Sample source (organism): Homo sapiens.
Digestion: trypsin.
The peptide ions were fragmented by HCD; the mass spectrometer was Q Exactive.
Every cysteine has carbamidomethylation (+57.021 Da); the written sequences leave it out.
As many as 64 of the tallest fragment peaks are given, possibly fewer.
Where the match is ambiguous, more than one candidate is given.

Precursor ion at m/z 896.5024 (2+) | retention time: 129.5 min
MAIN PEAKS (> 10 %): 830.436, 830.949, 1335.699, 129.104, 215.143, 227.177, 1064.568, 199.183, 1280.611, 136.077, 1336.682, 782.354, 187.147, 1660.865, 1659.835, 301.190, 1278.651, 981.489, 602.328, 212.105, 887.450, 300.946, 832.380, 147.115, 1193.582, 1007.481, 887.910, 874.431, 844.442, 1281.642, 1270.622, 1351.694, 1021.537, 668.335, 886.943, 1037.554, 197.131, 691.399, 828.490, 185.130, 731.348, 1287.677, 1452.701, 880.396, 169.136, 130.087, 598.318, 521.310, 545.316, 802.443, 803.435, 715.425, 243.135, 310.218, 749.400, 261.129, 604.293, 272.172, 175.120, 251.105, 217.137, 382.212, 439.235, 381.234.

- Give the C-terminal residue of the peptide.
  Lysine, written K.

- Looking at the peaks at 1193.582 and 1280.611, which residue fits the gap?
  The residue mass of serine (S) is 87.032, which matches the gap of 87.029.

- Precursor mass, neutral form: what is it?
  It comes to 1790.990 Da, via (m/z − 1.00728) × 2.

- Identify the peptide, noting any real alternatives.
  LLLTASGDGCLGIFNIK - 0.99

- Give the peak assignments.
  130.087 = y1-NH3; 147.115 = y1; 199.183 = a2; 227.177 = b2; 521.310 = y4; 830.949 = y16-H2O++; 1021.537 = y9; 1193.582 = y11; 1280.611 = y12; 1351.694 = y13; 1452.701 = y14; 1660.865 = y16-H2O

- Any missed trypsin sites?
  Zero.

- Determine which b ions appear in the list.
  b2.